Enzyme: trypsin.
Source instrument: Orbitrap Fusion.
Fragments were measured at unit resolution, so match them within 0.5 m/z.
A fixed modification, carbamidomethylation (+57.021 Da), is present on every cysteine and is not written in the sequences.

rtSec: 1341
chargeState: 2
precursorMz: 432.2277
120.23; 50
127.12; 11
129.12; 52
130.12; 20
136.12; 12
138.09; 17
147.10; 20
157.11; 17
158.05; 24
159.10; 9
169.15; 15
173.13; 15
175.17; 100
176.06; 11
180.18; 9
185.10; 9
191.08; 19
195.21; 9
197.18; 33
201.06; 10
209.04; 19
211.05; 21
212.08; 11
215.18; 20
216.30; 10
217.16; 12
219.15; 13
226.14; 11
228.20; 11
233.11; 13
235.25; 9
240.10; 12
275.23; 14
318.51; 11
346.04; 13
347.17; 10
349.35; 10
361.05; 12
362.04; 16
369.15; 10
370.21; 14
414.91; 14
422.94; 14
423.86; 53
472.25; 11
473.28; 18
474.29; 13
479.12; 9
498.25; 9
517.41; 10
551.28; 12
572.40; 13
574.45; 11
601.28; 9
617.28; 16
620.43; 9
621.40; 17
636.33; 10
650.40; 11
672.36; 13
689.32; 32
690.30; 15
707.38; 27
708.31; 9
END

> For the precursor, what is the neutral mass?
Computed: 862.441 Da. Method: (m/z − 1.00728) × 2.

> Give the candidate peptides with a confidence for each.
1) RGVGFGDR - high

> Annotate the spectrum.
imm F at 120.23, a1 at 129.12, y1-18 at 157.11, y1 at 175.17, b2-17 at 197.18, b4 at 370.21, b5 at 517.41, y5 at 551.28, b6 at 574.45, y6 at 650.40, b7-17 at 672.36, b7 at 689.32, b7 M+1 at 690.30, y7 at 707.38, y7 M+1 at 708.31

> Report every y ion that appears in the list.
y1, y5, y6 and y7.

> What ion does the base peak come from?
That's y1 at m/z 175.17, in other words the last residue (R), charge 1+.